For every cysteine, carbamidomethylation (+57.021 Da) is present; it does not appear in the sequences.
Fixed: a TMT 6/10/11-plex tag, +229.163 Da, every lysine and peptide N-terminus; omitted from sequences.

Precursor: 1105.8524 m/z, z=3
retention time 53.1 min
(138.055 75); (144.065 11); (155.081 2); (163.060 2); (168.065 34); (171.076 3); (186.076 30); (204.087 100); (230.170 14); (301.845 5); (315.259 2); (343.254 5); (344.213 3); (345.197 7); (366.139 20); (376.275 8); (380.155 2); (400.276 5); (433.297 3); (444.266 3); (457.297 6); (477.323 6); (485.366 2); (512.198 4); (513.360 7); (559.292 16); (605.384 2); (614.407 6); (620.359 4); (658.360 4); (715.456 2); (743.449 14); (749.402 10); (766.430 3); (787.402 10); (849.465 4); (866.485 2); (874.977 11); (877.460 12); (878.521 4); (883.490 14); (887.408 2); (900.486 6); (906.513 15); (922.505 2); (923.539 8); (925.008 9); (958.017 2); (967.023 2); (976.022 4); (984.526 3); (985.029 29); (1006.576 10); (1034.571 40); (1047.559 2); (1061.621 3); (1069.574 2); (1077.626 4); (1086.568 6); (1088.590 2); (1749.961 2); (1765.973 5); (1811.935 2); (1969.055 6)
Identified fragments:
138.055  oxonium HexNAc fragment
144.065  oxonium HexNAc fragment
168.065  oxonium HexNAc-2H2O
186.076  oxonium HexNAc-H2O
204.087  oxonium HexNAc
230.170  cleaved tag
345.197  b1
366.139  oxonium HexHexNAc
376.275  y1
444.266  b2
477.323  y2
512.198  oxonium HexHexNAcFuc
559.292  b3
605.384  y3
658.360  b4
787.402  b5
849.465  y5-17
866.485  y5
883.490  Y0^2
900.486  b6
985.029  Y1^2
1047.559  b7
1086.568  Y2^2
1765.973  Y0
1969.055  Y1
Assignment: DVDVELFNQTK carrying about 1550 Da of N-glycan of unsettled composition
Confidence: 90%
Observed mass: 3314.535 Da

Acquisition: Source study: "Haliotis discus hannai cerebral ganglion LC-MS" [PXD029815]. Sample: Haliotis discus hannai. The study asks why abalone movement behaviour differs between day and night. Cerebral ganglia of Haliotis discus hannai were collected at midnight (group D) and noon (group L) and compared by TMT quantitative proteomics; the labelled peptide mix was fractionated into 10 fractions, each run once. Experimental condition: run type: fraction series; material: cerebral ganglion; time of day: 00:00 (group D) and 12:00 (group L) mixed in TMT set. Digestion of the proteins employed trypsin. Instrument used: LTQ FT. Fragmentation used: HCD.